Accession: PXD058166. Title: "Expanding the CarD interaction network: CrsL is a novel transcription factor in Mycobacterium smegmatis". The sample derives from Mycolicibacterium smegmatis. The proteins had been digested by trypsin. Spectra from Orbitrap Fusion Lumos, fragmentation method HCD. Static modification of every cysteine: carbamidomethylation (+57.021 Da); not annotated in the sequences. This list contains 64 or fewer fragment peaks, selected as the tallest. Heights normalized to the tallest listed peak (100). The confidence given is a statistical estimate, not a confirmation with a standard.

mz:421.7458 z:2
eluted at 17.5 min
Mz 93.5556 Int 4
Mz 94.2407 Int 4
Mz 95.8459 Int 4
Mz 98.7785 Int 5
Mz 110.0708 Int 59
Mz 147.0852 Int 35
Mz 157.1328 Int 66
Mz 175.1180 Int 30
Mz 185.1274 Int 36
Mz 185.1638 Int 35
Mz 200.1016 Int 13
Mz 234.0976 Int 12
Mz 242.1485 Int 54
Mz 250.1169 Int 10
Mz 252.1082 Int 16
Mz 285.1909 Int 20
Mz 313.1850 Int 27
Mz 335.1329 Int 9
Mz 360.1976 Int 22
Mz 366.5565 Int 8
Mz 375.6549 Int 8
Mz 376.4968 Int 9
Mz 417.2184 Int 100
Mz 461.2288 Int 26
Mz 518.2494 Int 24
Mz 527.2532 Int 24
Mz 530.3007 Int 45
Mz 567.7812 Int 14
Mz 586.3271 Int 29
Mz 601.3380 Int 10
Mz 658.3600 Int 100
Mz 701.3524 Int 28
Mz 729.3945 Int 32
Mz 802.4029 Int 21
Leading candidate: LAGALGGAGR [99%]
Elemental formula: C35H63N13O11; Precursor error: +0.1 ppm; Matched intensity: 59%; Backbone bonds with an ion: 7 of 9; Observed mass: 841.477 Da
Assigned peaks:
| m/z | ion |
|---|---|
| 175.1180 | y1 |
| 360.1976 | y4 |
| 417.2184 | y5 |
| 530.3007 | y6 |
| 601.3380 | y7 |
| 658.3600 | y8 |
| 729.3945 | y9 |
| 185.1274 | b2 |
| 242.1485 | b3 |
| 313.1850 | b4 |
| 157.1328 | a2 |
| 285.1909 | a4 |
| 200.1016 | int(AGA) |